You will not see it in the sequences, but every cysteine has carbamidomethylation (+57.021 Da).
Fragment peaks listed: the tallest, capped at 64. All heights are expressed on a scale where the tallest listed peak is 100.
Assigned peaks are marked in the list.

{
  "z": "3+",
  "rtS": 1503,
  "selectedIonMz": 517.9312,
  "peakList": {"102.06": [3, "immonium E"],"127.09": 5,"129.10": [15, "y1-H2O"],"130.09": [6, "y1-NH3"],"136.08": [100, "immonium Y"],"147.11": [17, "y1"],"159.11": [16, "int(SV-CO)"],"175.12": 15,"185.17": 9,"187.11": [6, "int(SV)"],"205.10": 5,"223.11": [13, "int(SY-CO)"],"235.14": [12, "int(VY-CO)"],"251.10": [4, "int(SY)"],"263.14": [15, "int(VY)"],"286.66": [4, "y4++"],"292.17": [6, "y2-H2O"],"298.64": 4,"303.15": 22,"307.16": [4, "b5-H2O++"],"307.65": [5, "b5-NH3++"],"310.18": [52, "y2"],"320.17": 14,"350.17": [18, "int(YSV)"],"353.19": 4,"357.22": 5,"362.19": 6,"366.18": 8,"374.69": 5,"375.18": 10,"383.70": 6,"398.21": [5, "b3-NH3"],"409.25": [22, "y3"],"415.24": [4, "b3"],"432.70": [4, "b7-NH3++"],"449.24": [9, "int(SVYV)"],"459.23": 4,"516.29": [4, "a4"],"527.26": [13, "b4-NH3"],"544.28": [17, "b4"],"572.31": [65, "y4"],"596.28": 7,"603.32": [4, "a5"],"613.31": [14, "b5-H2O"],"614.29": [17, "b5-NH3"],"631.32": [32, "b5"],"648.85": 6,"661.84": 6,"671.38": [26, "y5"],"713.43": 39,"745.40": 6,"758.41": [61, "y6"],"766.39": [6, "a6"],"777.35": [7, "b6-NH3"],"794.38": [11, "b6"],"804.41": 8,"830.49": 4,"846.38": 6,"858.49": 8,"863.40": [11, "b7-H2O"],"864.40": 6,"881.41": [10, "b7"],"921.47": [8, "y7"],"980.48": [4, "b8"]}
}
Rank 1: (carb)-SRKESYSVYVYK
Probability correct: 0.99
Elemental formula: C70H106N18O22
Calculated monoisotopic mass: 1550.7729 Da
Precursor error: -0.7 ppm

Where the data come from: The sample was obtained from Homo sapiens. The sample: clinical group: histologically normal; time: adult; material: CD4+ T cells; extract: SDS-PAGE gel protein fractionation; method: gel fractionation, LTQ Orbitrap Velos; fraction: 08. Peptides were produced with trypsin as the protease. Fragmentation = HCD.